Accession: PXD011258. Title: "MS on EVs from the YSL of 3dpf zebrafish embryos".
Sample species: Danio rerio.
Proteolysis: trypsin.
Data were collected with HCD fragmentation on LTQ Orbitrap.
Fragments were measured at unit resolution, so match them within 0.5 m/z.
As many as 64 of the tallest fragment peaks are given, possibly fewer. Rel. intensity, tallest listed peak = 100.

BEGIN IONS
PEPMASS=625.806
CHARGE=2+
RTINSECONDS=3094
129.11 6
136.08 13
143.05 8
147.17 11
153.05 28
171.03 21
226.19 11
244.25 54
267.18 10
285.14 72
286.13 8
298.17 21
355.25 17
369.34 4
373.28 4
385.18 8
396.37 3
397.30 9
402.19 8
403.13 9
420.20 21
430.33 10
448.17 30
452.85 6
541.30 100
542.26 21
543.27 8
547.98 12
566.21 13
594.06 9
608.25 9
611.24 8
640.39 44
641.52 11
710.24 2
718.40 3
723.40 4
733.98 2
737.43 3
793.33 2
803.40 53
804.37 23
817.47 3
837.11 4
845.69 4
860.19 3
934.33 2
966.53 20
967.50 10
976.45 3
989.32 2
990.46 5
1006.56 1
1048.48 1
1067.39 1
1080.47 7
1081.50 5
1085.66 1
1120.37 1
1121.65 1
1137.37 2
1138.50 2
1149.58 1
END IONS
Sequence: [+42.0106]-AGNYYVPAEPK (prob. 70%); another sequence or form (prob. 30%)
Neutral mass: 1249.597 Da
Marked peaks:
* 129.11 = y1-H2O
* 136.08 = immonium Y
* 143.05 = a2
* 147.17 = y1
* 153.05 = b2-H2O
* 171.03 = b2
* 226.19 = y2-H2O
* 244.25 = y2
* 267.18 = b3-H2O
* 285.14 = b3
* 355.25 = y3-H2O
* 373.28 = y3
* 402.19 = y7²⁺
* 420.20 = a4
* 430.33 = b4-H2O
* 448.17 = b4
* 541.30 = y5
* 542.26 = y5 M+1
* 611.24 = b5
* 640.39 = y6
* 641.52 = y6 M+1
* 710.24 = b6
* 803.40 = y7
* 804.37 = y7 M+1
* 966.53 = y8
* 967.50 = y8 M+1
* 990.46 = b9-NH3
* 1080.47 = y9
* 1081.50 = y9 M+1